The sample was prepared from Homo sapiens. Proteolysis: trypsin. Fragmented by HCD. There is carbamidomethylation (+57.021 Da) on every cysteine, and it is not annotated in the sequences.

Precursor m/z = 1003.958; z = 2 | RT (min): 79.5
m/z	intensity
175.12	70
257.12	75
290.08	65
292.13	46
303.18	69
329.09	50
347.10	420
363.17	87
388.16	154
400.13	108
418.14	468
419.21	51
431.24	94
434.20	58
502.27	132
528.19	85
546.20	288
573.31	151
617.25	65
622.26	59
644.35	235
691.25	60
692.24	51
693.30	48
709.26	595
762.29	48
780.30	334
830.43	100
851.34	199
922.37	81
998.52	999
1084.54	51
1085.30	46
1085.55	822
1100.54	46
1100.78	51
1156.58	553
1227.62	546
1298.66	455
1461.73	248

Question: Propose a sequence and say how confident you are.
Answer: (carb)-DMGAQYAAASPAWAAAQQR
Assignment confidence: very high

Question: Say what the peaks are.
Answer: y1 = 175.12; internal QQ = 257.12; b2 = 290.08; internal QY = 292.13; y2 = 303.18; b3-H2O = 329.09; b3 = 347.10; internal AQY = 363.17; internal MGAQ = 388.16; b4-H2O = 400.13; b4 = 418.14; y3 = 431.24; internal AQYA = 434.20; y4 = 502.27; b5-H2O = 528.19; b5 = 546.20; y5 = 573.31; y6 = 644.35; b6-H2O = 691.25; b6-NH3 = 692.24; b6 = 709.26; b7-H2O = 762.29; b7 = 780.30; y7 = 830.43; b8 = 851.34; b9 = 922.37; y9 = 998.52; y10 = 1085.55; y11 = 1156.58; y12 = 1227.62; y13 = 1298.66; y14 = 1461.73